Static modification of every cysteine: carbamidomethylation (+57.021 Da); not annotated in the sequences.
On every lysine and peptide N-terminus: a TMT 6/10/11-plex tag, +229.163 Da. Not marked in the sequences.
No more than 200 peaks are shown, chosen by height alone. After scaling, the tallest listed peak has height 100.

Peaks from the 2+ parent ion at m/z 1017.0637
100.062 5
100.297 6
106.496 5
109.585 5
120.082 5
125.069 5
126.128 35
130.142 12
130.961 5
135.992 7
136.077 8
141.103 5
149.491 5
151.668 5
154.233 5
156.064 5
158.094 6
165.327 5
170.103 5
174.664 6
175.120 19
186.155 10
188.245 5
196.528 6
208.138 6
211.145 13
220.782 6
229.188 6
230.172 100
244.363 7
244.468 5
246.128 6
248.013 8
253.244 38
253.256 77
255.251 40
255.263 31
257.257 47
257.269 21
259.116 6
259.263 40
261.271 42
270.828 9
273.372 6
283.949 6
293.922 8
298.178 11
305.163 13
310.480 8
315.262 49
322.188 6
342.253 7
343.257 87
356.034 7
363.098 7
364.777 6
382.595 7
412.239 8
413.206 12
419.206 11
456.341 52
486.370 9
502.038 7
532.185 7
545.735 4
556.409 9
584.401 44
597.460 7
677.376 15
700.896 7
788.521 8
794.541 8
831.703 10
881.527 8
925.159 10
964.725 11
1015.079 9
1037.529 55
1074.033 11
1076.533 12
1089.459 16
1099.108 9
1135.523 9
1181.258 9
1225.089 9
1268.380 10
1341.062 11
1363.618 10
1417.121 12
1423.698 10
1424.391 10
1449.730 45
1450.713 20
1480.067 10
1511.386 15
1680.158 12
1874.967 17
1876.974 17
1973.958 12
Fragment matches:
- 120.082: Imm-F
- 126.128: tag reporter
- 130.142: tag reporter
- 158.094: y1-NH3
- 175.120: y1
- 230.172: cleaved tag
- 298.178: int(PLS)
- 305.163: y2-NH3
- 315.262: a1
- 322.188: y2
- 343.257: b1
- 363.098: int(SDC)
- 413.206: int(PLSD)
- 419.206: y3-NH3
- 456.341: b2
- 556.409: a3
- 584.401: b3
- 677.376: y6
- 794.541: b5
- 1037.529: y9
- 1135.523: y10-NH3
- 1449.730: y13
Leading candidate: LLQPLSDCISAAVNFR, probability 99%
Intensity explained: 40%

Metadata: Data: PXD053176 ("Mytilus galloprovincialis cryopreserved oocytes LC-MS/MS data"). The sample comes from Mytilus galloprovincialis. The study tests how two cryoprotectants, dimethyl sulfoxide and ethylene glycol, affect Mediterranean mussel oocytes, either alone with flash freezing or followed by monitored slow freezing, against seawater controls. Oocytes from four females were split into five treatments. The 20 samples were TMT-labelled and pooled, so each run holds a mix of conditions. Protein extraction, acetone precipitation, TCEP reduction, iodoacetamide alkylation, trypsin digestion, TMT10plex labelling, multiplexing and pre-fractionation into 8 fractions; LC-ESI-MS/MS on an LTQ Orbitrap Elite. Recorded for this sample: material: oocytes; multiplexed conditions: seawater control, DMSO 1.5 M, ethylene glycol 1.5 M, each cryoprotectant with flash freezing or monitored slow freezing; fraction: 8. Protein digestion was performed with trypsin. Note that the instrument was LTQ Orbitrap Elite.